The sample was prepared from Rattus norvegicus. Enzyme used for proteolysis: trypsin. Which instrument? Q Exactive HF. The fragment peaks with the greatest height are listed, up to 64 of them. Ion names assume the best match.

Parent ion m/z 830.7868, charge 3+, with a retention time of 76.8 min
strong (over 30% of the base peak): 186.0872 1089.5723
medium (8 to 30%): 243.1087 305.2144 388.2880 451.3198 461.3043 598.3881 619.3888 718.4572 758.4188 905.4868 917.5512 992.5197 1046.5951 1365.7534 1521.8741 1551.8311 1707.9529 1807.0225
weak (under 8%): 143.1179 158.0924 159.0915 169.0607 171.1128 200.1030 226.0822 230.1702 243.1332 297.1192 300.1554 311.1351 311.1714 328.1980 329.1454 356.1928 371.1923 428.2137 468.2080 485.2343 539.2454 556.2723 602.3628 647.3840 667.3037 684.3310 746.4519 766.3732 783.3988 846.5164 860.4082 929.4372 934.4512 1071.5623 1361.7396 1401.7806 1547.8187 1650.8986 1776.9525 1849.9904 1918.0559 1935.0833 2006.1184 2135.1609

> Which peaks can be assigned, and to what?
{"y1 +K(tmtpro)": 451.3198, "y2 +F": 598.3881, "y3 +C(cam)": 758.4188, "y4 +F": 905.4868, "y5 +S": 992.5197, "y6 +P": 1089.5723, "y7 +K(tmtpro)": 1521.8741, "y8 +W": 1707.9529, "y9 +V": 1807.0225, "y10 +Q": 1935.0833, "y11 +A": 2006.1184, "y12 +E": 2135.1609, "b2 +NA": 186.0872, "b3 +G": 243.1087, "b4 +I": 356.1928, "b5 +E": 485.2343, "b6 +A": 556.2723, "b7 +Q": 684.3310, "b8 +V": 783.3988, "b10 +WK(tmtpro)": 1401.7806, "y6-H2O": 1071.5623, "y10-NH3": 1918.0559, "b2-NH3": 169.0607, "b3-NH3": 226.0822, "b5-NH3": 468.2080, "b6-NH3": 539.2454, "b7-NH3": 667.3037, "b8-NH3": 766.3732, "a2": 158.0924, "a4": 328.1980, "internal GI-CO": 143.1179, "internal GI": 171.1128, "internal AQ": 200.1030, "internal IE": 243.1332, "internal GIE": 300.1554, "internal EAQ-H2O": 311.1351, "internal EAQ": 329.1454, "internal AGIE": 371.1923, "internal EAQV": 428.2137, "internal WK(tmtpro)": 619.3888, "internal VWK(tmtpro)": 718.4572, "internal QVWK(tmtpro)": 846.5164, "imm. W": 159.0915, "cleaved tag": 305.2144}

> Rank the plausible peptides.
1. NAGIEAQVWK(tmtpro)PSFC(cam)FK(tmtpro) (99%)

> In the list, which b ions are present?
b2, b3, b4, b5, b6, b7, b8 and b10.

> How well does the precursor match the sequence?
By calculation the m/z is 830.7868, which means an error of 0.0 ppm.

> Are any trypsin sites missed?
It has none.